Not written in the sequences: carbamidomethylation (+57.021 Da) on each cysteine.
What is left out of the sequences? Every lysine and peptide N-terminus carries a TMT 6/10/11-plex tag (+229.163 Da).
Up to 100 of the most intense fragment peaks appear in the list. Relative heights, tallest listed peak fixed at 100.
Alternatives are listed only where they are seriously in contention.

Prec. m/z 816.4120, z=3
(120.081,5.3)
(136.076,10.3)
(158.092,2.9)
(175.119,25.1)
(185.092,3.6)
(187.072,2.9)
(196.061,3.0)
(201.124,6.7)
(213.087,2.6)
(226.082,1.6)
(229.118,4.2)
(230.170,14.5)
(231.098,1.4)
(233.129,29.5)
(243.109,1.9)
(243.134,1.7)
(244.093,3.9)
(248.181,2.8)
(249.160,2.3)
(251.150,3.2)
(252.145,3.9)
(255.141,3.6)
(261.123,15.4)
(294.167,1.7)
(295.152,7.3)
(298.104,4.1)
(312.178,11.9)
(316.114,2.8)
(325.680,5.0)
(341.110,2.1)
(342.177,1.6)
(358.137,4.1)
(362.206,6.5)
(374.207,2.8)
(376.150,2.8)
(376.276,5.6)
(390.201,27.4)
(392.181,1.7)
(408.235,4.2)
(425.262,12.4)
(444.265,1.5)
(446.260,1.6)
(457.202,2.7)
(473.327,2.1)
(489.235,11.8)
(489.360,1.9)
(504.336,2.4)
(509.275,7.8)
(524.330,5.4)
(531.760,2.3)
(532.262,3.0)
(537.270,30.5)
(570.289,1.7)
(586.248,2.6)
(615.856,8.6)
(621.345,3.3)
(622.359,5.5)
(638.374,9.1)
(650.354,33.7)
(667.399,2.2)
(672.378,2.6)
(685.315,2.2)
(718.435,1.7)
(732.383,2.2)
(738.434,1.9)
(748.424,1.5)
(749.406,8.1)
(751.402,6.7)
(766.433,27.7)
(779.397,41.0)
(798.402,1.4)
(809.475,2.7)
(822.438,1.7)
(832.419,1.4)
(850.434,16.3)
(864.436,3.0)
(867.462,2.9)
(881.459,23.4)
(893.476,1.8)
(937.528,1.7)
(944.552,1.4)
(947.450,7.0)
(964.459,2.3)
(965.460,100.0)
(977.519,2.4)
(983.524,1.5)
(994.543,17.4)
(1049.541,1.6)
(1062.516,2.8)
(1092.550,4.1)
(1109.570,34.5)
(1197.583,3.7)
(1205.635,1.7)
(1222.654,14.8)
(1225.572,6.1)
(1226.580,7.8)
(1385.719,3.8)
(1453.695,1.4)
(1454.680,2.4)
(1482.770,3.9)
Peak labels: y_1 +R (175.119), y_2 +H (312.178), y_3 +L (425.262), y_4 +V (524.330), y_5 +N (638.374), y_6 +Q (766.433), y_7 +D (881.459), y_8 +I (994.543), y_9 +D (1109.570), y_10 +I (1222.654), y_11 +Y (1385.719), y_12 +P (1482.770), b_1 +C (390.201), b_2 +F (537.270), b_3 +L (650.354), b_4 +E (779.397), b_5 +A (850.434), b_6 +D (965.460), b_7 +P (1062.516), b_8 +Y (1225.572), b_10 +ID (1453.695), y_1-17 (158.092), y_2-18 (294.167), y_2-17 (295.152), y_3-17 (408.235), y_5-17 (621.345), y_6-17 (749.406), y_7-17 (864.436), y_8-17 (977.519), y_9-17 (1092.550), y_10-17 (1205.635), b_5-18 (832.419), b_6-18 (947.450), a_1 (362.206), a_2 (509.275), a_3 (622.359), a_4 (751.402), a_5 (822.438), a_8 (1197.583), DP-28 internal (185.092), AD internal (187.072), ID-28 internal (201.124), DP internal (213.087), ID internal (229.118), PY-28 internal (233.129), QN internal (243.109), LE internal (243.134), DQ internal (244.093), LH internal (251.150), PY internal (261.123), EAD-18 internal (298.104), EAD internal (316.114), QNV internal (342.177), DQN internal (358.137), PYI internal (374.207), DPY internal (376.150), YID internal (392.181), DQNV internal (457.202), DPYI internal (489.235), immonium F (120.081), immonium Y (136.076), tag ion (230.170), b_8 isotope (1226.580)
Candidate peptides:
- CFLEADPYIDIDQNVLHR (99%)
Formula: C106[13C]4H168N27[15N]O33S
Calculated monoisotopic mass: 2446.2154 Da
Mass error: -0.5 ppm
Intensity explained: 88%
Cleavages seen: 17 of 17
Source protein: CD109 antigen (CD109, Q6YHK3)
Residues: 995-1012
Order taken from the database: none

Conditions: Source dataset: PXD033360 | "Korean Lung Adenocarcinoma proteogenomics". Material from Homo sapiens was analysed. Sample conditions: material: lung tissue; clinical group: never-smoker lung adenocarcinoma without EGFR or ALK alteration; extract: tryptic peptides, high-pH reversed-phase fraction, global proteome; fraction: 8. Digestion of the proteins employed trypsin. Mass spectrometer Q Exactive, fragmentation HCD.